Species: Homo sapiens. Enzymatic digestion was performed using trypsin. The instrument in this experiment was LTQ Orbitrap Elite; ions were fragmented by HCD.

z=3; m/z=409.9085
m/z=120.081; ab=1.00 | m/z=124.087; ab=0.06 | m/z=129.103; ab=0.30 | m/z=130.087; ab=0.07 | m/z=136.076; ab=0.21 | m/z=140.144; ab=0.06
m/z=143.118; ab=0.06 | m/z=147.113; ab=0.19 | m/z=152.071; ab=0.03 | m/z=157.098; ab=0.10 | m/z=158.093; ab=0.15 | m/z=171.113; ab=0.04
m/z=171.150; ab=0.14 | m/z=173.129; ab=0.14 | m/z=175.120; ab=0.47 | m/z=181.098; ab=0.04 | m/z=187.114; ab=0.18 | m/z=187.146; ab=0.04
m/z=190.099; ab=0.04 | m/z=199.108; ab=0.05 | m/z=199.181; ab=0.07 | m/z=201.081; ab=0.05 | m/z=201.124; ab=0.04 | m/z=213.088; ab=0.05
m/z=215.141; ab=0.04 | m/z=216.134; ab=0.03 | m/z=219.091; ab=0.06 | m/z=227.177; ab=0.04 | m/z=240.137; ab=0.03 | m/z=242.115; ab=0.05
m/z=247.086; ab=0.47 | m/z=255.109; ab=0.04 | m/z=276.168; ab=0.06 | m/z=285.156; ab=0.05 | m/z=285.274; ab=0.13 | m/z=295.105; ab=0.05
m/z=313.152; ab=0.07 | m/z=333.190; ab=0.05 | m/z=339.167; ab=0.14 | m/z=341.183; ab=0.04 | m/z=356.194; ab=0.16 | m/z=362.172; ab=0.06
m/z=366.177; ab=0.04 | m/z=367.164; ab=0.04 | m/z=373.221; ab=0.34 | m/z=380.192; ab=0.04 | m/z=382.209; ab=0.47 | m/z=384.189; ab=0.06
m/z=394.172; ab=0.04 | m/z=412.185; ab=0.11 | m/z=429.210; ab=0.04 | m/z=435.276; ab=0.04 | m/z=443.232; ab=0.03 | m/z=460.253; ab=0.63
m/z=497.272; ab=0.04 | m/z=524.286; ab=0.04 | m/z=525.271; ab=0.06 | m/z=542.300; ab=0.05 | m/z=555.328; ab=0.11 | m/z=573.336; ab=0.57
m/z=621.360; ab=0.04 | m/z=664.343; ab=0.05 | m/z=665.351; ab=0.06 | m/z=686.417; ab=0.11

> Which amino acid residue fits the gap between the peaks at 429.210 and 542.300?
Gap: 113.090 | Match: leucine or isoleucine (L/I) | Residue mass: 113.084

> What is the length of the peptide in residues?
Length: 12 residues.

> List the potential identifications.
NGTGVLILSPTR
Estimated probability: 99%

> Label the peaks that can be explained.
158.093 y1-NH3, 175.120 y1, 187.114 y3²⁺, 255.109 b3-H2O, 276.168 y2, 356.194 y3-NH3, 373.221 y3, 412.185 b5-NH3, 429.210 b5, 460.253 y4, 524.286 b6-H2O, 525.271 b6-NH3, 542.300 b6, 555.328 y5-H2O, 573.336 y5, 686.417 y6

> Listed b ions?
b5 and b6.

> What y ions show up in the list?
y1, y2, y3, y4, y5 and y6.

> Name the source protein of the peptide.
ATP-dependent RNA helicase DDX18 (DDX18, Q9NVP1), residues 250 to 261.

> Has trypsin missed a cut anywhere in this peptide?
The peptide contains none.